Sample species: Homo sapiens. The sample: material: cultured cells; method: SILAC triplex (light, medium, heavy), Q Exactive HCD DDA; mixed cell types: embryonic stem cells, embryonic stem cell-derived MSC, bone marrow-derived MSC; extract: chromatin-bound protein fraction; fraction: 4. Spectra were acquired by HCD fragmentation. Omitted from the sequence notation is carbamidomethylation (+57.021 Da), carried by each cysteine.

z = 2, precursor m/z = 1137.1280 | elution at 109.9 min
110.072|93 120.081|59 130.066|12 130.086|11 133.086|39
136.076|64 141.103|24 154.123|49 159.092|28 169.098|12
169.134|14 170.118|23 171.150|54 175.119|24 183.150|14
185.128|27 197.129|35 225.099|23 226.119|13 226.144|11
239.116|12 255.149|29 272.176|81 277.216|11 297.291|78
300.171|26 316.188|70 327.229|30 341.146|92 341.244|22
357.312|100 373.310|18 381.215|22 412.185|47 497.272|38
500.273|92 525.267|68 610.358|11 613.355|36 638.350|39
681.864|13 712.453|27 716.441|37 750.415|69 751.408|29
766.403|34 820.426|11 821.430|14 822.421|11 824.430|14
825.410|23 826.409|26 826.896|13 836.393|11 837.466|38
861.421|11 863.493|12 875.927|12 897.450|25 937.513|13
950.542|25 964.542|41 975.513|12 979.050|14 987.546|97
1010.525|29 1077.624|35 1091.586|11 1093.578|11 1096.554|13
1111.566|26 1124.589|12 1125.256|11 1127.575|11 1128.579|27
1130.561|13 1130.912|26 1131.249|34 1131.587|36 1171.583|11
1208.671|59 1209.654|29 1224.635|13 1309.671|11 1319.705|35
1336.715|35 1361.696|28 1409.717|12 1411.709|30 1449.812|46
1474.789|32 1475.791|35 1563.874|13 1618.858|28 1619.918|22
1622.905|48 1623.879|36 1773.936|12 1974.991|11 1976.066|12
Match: WLPAGDALLQMITIHLPSPVT
ID confidence: 0.99
Modified residues: none
Calculated mass: 2272.2290 Da
Precursor error: +5.5 ppm
Explained intensity: 37%
Cleavages seen: 11 of 20
Order not fixed by the main ion series: W1-L2, P3-L8, P17-S18, P19-T21
Fragment matches:
- immonium H, 110.072
- immonium W, 159.092
- internal-PAG, 226.119
- a2, 272.176
- b2, 300.171
- y3, 316.188
- internal-PAGD, 341.146
- internal-PSPV, 381.215
- internal-PAGDA, 412.185
- y5, 500.273
- internal-PAGDAL, 525.267
- y6, 613.355
- y7, 750.415
- b15-NH3^2, 822.421
- b8, 824.430
- y8, 863.493
- b9, 937.513
- y9, 964.542
- y19^2, 987.546
- y10, 1077.624
- y11, 1208.671
- y12-NH3, 1319.705
- y12, 1336.715
- y13, 1449.812